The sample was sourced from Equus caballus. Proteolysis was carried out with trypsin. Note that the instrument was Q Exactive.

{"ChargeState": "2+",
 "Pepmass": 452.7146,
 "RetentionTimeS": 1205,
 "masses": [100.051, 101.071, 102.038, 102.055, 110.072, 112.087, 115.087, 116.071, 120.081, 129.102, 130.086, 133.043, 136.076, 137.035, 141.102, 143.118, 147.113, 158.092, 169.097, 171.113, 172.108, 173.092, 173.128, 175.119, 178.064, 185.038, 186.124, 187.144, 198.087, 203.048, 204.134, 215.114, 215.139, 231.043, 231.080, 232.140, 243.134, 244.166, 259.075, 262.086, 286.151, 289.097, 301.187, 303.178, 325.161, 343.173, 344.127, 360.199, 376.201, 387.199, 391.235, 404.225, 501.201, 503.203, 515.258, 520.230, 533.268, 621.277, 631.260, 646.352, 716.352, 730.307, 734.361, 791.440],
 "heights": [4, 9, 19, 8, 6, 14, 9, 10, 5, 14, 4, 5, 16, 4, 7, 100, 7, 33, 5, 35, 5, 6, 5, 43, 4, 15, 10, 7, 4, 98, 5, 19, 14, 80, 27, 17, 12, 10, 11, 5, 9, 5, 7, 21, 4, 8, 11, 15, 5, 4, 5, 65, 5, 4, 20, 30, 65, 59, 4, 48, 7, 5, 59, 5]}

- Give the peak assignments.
  y1 +R 175.119, y2 +G 232.140, y3 +A 303.178, y4 +T 404.225, y5 +E 533.268, y6 +L 646.352, b2 +M[Oxidation]E[Dehydrated] 259.075, b4 +LE 501.201, b7 +TAG 730.307, y1-NH3 158.092, y2-NH3 215.114, y3-NH3 286.151, y4-NH3 387.199, y5-H2O 515.258, a2 231.080, immonium E 102.055, immonium R-NH3 112.087

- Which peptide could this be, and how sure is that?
  M[Oxidation]E[Dehydrated]LETAGR, probability 90%

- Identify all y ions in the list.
  y1, y2, y3, y4, y5 and y6.

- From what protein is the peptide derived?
  Fibrinogen A-alpha chain (O97641), residues 89 to 96; number of other genes with the same peptide: 1.